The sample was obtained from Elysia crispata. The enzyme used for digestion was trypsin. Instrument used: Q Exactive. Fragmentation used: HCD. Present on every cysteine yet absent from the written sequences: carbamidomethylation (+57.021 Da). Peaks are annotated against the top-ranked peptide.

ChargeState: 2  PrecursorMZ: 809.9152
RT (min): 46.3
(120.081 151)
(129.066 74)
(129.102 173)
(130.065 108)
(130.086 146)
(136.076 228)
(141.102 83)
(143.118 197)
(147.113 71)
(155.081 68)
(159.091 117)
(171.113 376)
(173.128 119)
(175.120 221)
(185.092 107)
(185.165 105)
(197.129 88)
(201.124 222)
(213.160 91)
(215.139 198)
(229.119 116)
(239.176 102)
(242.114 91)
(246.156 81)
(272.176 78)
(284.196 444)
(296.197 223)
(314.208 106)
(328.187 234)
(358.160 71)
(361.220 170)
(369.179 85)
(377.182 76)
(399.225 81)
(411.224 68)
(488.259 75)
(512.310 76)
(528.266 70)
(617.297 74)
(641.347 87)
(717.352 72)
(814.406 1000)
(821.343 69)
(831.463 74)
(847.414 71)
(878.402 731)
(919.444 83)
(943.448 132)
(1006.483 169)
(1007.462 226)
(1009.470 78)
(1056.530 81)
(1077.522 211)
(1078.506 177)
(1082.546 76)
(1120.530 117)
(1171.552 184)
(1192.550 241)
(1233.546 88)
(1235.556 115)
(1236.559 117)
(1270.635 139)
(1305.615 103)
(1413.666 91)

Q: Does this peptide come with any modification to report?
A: Negative.

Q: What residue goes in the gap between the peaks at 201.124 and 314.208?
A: Between the peaks lies a gap of 113.084, matching leucine or isoleucine (L/I), for which the residue mass is 113.084.

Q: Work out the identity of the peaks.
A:
1192.550  y11
296.197  b3-H2O
201.124  b2
175.120  y1
1077.522  y10
1006.483  y9
173.128  a2
314.208  b3
1305.615  y12
919.444  y8
246.156  y2

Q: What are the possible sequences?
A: LSLLDASNTETVEAR - 99%
Looks chimeric with: AVLVDLEPGTM(ox)DSVR, charge 2, m/z 809.41; its peaks: b2 171.113, b3 284.196, y3 361.220, y8 878.402, y10 1120.530, y11 1235.556